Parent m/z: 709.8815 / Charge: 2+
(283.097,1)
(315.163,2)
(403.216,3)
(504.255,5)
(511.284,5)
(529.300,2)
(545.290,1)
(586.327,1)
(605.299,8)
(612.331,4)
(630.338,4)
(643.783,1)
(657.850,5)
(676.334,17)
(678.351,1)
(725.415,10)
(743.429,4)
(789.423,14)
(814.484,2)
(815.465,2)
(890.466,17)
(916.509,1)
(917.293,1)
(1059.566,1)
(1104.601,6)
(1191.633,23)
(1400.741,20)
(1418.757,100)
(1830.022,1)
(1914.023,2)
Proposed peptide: NISK(+86.04)TIATSQNR
Probability correct: 90%
Mods: hydroxyisobutyrylation on K4
Chemical formula: C58H103N19O22
Theoretical neutral mass: 1417.7525 Da
Share of listed intensity explained: 84%
Cleavages seen: 7 of 11
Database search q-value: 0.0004
Taxon: Mus musculus
Ion assignments:
- b3, 315.16
- SK(+86.04)T internal, 403.22
- y4, 504.26
- b4-H2O, 511.28
- b4, 529.30
- y5, 605.30
- b5-H2O, 612.33
- b5, 630.34
- y6, 676.33
- b6-H2O, 725.42
- b6, 743.43
- y7, 789.42
- y8, 890.47
- y9, 1104.60
- y10, 1191.63
- precursor, 1418.76

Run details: Biological source: Mus musculus. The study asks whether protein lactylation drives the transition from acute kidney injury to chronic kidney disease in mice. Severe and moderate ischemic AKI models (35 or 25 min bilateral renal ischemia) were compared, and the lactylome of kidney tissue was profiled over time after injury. Sample conditions: material: kidney. The digestion used trypsin. Instrument for these spectra: timsTOF Pro. Fragment m/z values are singly charged equivalents where a charge could be assigned, and as recorded otherwise.